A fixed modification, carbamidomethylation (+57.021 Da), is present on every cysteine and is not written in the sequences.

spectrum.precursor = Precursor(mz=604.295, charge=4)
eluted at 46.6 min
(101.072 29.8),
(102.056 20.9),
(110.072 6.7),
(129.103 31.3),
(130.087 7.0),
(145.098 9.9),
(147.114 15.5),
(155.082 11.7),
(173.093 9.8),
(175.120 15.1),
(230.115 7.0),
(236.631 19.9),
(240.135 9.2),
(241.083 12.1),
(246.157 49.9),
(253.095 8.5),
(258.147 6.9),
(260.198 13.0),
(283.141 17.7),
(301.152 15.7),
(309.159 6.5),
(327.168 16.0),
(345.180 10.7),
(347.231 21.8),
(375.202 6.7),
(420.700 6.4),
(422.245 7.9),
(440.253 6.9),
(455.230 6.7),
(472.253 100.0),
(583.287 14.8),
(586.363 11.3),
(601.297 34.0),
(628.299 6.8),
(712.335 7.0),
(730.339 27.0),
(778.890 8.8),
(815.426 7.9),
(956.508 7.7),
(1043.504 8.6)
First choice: ATQVGEKTPKDESANQEEPEAR - probable
Formula: C98H160N30O41
Monoisotopic mass: 2413.1357 Da
Share of listed intensity explained: 70%
Protein match: Vasodilator-stimulated phosphoprotein (VASP, P50552)
Stretches of unproven order: A1-T2, V4-T8, P9-N15
Peak identities: y(1) (175.120) | y(2) (246.157) | y(3) (375.202) | y(4) (472.253) | y(4)²⁺ (236.631) | y(5) (601.297) | y(6) (730.339) | b(2) (173.093) | b(3) (301.152) | b(8) (815.426) | b(15)²⁺ (778.890) | y(4)-NH3 (455.230) | y(5)-H2O (583.287) | y(6)-H2O (712.335) | y(7)-H2O²⁺ (420.700) | b(2)-H2O (155.082) | b(3)-H2O (283.141) | a(2) (145.098) | int. TQ (230.115) | int. EK-H2O (240.135) | int. EK (258.147) | int. PKDESA (628.299) | immonium Q (101.072) | immonium E (102.056)

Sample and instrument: Species sampled: Homo sapiens. Conditions of this sample: material: cell line; strain: OVCA433. Digestion protease: trypsin. Method used for fragmentation: HCD.